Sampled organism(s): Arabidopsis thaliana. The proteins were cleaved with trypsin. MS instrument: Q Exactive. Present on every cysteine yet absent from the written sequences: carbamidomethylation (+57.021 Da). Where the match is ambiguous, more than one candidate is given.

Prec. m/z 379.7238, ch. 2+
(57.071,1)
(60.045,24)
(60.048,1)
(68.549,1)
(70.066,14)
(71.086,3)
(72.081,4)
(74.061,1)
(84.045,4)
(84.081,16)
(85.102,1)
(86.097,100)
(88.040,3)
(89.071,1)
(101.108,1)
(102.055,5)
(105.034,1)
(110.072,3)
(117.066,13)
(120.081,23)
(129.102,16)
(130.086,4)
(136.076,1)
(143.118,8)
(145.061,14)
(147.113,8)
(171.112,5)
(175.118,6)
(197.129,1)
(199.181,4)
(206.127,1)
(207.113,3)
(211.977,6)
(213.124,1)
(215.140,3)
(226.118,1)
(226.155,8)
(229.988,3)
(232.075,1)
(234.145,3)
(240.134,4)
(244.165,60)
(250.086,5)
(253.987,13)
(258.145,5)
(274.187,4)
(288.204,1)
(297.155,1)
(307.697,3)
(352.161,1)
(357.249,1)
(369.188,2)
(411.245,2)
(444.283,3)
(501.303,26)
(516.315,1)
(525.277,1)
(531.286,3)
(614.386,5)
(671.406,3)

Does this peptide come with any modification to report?
The answer is no.

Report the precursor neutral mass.
M = (m/z − 1.00728) × 2 = 757.433 Da.

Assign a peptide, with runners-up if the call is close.
SGLGSIPK
Probability correct: 99%

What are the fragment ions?
y1 at 147.11 | y2 at 244.17 | y3 at 357.25 | y4 at 444.28 | y5 at 501.30 | y6 at 614.39 | y6^2 at 307.70 | y7 at 671.41 | b2 at 145.06 | b3 at 258.15 | y1-H2O at 129.10 | y1-NH3 at 130.09 | y2-H2O at 226.16 | b3-H2O at 240.13 | b4-H2O at 297.16 | a1 at 60.05 | a2 at 117.07 | int(GL-CO) at 143.12 | int(GL) at 171.11 | Imm-P at 70.07 | Imm-K-NH3 at 84.08 | Imm-L/I at 86.10 | Imm-K at 101.11

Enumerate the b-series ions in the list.
b2 and b3.